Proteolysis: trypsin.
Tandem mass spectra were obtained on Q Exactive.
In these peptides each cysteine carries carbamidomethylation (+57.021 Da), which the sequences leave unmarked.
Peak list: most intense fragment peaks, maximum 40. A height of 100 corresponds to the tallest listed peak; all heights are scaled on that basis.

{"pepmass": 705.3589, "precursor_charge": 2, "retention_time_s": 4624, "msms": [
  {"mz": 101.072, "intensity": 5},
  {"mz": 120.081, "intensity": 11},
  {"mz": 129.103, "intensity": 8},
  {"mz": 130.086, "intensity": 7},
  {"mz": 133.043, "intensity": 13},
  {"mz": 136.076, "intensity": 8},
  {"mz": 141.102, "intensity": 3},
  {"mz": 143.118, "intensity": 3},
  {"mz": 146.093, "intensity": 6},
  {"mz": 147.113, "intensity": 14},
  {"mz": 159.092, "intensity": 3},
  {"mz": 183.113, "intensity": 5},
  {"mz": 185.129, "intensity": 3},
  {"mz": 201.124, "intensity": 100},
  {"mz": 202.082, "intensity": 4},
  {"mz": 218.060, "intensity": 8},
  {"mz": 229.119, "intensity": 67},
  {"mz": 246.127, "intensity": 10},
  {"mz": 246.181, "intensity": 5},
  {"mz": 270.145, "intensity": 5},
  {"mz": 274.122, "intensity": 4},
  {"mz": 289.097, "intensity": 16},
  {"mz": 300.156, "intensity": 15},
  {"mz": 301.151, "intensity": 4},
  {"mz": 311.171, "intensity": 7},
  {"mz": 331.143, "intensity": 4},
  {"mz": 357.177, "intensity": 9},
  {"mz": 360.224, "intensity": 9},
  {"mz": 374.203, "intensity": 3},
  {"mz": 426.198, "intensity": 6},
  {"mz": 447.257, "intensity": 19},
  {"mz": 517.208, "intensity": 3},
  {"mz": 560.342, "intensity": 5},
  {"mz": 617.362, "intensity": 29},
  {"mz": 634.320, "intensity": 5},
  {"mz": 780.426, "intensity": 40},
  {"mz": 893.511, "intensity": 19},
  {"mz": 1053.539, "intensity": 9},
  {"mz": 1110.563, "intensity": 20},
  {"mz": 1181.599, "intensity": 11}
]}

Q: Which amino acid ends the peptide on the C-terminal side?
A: The residue is lysine (K).

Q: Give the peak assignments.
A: 129.103 is y1-H2O | 130.086 is y1-NH3 | 133.043 is imm(C(cam)) | 136.076 is imm(Y) | 147.113 is y1 | 185.129 is internal LA | 201.124 is a2 | 202.082 is internal SN | 218.060 is internal GC | 229.119 is b2 | 246.127 is internal CI-CO | 246.181 is y2 | 274.122 is internal CI | 289.097 is internal AGC | 300.156 is b3 | 301.151 is internal SNV | 331.143 is internal GCI | 357.177 is b4 | 360.224 is y3 | 447.257 is y4 | 517.208 is b5 | 560.342 is y5 | 617.362 is y6 | 780.426 is y7 | 893.511 is y8 | 1053.539 is y9 | 1110.563 is y10 | 1181.599 is y11

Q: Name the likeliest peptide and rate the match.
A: DLAGCIYGLSNVK
Confidence: 99%
Close rivals: n/a

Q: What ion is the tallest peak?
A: The ion observed at m/z 201.124 is a2. It represents the first 2 residues (DL), charge 1+, minus CO.